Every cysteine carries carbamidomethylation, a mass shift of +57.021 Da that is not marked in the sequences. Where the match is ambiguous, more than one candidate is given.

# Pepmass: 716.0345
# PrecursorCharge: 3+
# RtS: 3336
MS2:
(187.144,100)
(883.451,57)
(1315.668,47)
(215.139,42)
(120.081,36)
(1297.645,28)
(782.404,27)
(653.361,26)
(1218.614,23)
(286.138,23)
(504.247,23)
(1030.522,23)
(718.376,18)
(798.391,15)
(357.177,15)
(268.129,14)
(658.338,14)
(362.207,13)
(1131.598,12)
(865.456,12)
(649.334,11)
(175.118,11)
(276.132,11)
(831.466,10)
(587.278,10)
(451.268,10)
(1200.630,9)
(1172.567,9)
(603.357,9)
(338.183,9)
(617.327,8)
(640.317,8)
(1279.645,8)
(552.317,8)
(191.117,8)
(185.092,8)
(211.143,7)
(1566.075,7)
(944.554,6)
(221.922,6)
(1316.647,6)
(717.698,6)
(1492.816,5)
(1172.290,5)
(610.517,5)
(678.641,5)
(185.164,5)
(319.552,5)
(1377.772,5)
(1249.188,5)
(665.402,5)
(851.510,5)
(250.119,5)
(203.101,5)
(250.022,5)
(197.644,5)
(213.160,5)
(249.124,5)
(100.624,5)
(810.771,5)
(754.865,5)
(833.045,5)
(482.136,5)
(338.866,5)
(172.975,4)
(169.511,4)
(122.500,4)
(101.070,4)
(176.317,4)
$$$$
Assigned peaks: Imm-F (120.081); y1 (175.118); int. PS (185.092); a2 (187.144); int. TT (203.101); int. LP (211.143); b2 (215.139); int. TF (249.124); int. FAG (276.132); int. GLD (286.138); y2 (338.183); int. AGLD (357.177); b3 (362.207); y3 (451.268); y4 (552.317); b6 (603.357); y11-18(2+) (649.334); y5 (653.361); y11(2+) (658.338); b7 (718.376); y6 (782.404); b8 (831.466); y7-18 (865.456); y7 (883.451); y8 (1030.522); y10 (1218.614); y11-18 (1297.645); y11 (1315.668)
Possible peptides:
1. TIFAGLDLPSTFTETTLYR (confidence 90%)
Mods: none
Chemical formula: C99H152N22O31
Monoisotopic mass: 2145.0994 Da
Bonds covered: 14 of 18
Protein: Thyroglobulin (TG, P01266)
Protein positions: 260-278
Species: Homo sapiens

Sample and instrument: Source species: Homo sapiens. Fragmentation by HCD.